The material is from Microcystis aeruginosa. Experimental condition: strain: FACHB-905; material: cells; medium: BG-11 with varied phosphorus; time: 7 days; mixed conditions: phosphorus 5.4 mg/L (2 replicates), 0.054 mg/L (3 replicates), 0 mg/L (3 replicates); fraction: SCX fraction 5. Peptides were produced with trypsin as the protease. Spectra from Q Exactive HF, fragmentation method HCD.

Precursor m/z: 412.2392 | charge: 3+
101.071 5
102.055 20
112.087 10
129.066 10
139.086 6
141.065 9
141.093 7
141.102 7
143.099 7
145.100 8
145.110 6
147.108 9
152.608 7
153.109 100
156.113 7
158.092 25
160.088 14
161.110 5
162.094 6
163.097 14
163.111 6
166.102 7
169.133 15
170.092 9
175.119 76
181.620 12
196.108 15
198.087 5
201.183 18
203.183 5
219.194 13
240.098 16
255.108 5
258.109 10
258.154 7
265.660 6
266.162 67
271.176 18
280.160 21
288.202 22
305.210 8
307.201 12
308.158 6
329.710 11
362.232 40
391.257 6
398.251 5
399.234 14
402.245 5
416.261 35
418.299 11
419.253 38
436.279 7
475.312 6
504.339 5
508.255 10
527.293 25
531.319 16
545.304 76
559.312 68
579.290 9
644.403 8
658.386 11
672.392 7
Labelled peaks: 175.119 -> y1; 288.202 -> y2; 416.261 -> y3; 545.304 -> y4; 658.386 -> y5; 362.232 -> b1; 419.253 -> b2; 158.092 -> y1-NH3; 271.176 -> y2-NH3; 398.251 -> y3-H2O; 399.234 -> y3-NH3; 527.293 -> y4-H2O; 559.312 -> b4-H2O; 672.392 -> b5-H2O; 391.257 -> a2; 240.098 -> int EQ-H2O; 258.109 -> int EQ; 101.071 -> Q immonium; 102.055 -> E immonium; 112.087 -> R-NH3 immonium; 305.210 -> intact tag
Likeliest peptide: [+304.2054]-GGTGIEQLR
How sure: 0.99
Alternative assignments: none
Elemental formula: C45[13C]7H91N16[15N]O17
Monoisotopic mass: 1233.6984 Da
Precursor mass error: -2.1 ppm
Bonds covered: 7 of 8
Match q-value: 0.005
Protein match: Small ribosomal subunit protein uS3 (rpsC, B0JHZ7)
Precursor neutral mass: 1233.696 Da
Residues whose order the peaks leave open: T3-G4